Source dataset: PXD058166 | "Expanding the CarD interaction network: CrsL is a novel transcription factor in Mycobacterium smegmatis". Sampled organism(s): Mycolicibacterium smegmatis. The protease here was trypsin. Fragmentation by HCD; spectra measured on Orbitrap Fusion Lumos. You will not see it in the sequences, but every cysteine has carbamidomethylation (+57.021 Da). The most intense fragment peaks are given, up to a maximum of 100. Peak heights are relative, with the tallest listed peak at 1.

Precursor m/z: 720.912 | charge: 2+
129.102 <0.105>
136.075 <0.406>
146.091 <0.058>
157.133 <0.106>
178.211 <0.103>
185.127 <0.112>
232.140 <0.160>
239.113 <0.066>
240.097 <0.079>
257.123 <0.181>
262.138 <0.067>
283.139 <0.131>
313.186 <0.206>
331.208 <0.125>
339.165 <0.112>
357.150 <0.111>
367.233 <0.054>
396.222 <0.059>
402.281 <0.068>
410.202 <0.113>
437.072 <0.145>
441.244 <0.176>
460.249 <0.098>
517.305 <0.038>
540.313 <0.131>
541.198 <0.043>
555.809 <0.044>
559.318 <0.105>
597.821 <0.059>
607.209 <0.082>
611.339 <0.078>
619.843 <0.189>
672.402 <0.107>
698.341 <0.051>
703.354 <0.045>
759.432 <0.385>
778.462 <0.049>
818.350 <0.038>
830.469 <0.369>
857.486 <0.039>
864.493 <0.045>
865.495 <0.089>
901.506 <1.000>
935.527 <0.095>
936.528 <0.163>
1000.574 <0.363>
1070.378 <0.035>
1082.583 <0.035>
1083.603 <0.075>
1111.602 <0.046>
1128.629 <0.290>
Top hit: ALQQVAASLVEVGR
Assignment confidence: 0.99
Mods: none
Theoretical neutral mass: 1439.8096 Da
Matched intensity: 61%
Backbone bonds with an ion: 11 of 13
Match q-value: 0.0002
Order taken from the database: A1-L2, G13-R14
Ions assigned:
* 157.133 = a2
* 185.127 = b2
* 232.140 = y2
* 257.123 = int. QQ
* 313.186 = b3
* 331.208 = y3
* 441.244 = b4
* 460.249 = y4
* 540.313 = b5
* 555.809 = y11-18^2
* 559.318 = y5
* 619.843 = y12-18^2
* 672.402 = y6
* 759.432 = y7
* 830.469 = y8
* 864.493 = b9-18
* 901.506 = y9
* 1000.574 = y10
* 1111.602 = y11-17
* 1128.629 = y11